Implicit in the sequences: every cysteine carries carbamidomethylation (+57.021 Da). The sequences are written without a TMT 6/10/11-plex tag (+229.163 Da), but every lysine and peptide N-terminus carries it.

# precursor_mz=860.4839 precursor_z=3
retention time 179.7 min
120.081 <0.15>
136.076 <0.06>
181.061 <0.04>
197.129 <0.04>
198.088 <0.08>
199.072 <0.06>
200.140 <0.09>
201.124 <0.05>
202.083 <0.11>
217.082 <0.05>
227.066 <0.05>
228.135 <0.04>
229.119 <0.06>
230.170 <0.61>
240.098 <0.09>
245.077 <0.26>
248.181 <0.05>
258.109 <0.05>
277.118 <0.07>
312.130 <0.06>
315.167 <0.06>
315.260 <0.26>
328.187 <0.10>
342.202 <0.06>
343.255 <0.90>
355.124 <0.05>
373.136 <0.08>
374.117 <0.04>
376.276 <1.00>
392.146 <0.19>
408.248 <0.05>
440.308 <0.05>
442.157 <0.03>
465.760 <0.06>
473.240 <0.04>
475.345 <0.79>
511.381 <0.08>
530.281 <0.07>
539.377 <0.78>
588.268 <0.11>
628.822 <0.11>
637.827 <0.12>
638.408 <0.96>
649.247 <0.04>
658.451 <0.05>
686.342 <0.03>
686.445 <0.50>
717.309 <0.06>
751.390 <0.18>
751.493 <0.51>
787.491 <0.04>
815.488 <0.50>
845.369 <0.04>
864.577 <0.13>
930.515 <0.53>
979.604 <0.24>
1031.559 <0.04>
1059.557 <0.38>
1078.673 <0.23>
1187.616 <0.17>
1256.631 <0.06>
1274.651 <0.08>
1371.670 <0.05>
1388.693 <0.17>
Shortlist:
1) IPVFEDEQSNIVDILYVK (prob. 0.99)
Modifications: only the fixed ones
Elemental formula: C114[13C]8H193N23[15N]2O35
Error: -0.1 ppm
Matched intensity: 92%
Bond coverage: 17 of 17
Protein match: Metal transporter CNNM4 (CNNM4, Q6P4Q7)
Position in protein: 408-425
Stretches of unproven order: none
Fragment assignments:
376.276 y1
475.345 y2
638.408 y3
751.493 y4
864.577 y5
979.604 y6
1078.673 y7
343.255 b1
440.308 b2
539.377 b3
686.445 b4
815.488 b5
930.515 b6
1059.557 b7
1187.616 b8
1274.651 b9
1388.693 b10
1256.631 b9-18
1371.670 b10-17
315.260 a1
511.381 a3
658.451 a4
787.491 a5
1031.559 a7
197.129 int PV
200.140 int NI-28
201.124 int DI-28
202.083 int SN
217.082 int ED-28
227.066 int ED-18
228.135 int NI
229.119 int DI
240.098 int EQ-18
245.077 int ED
258.109 int EQ
277.118 int FE
315.167 int SNI
328.187 int IVD
342.202 int DIL
355.124 int DEQ-18
373.136 int DEQ
374.117 int EDE
392.146 int FED
473.240 int PVFE
588.268 int PVFED
717.309 int PVFEDE
120.081 F immonium
136.076 Y immonium
230.170 cleaved tag

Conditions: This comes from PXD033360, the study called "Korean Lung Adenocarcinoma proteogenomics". Material from Homo sapiens was analysed. Sample conditions: material: lung tissue; clinical group: never-smoker lung adenocarcinoma without EGFR or ALK alteration; extract: tryptic peptides, high-pH reversed-phase fraction, global proteome; fraction: 2. Proteins were cut into peptides with trypsin. Fragmentation: HCD; instrument: Q Exactive.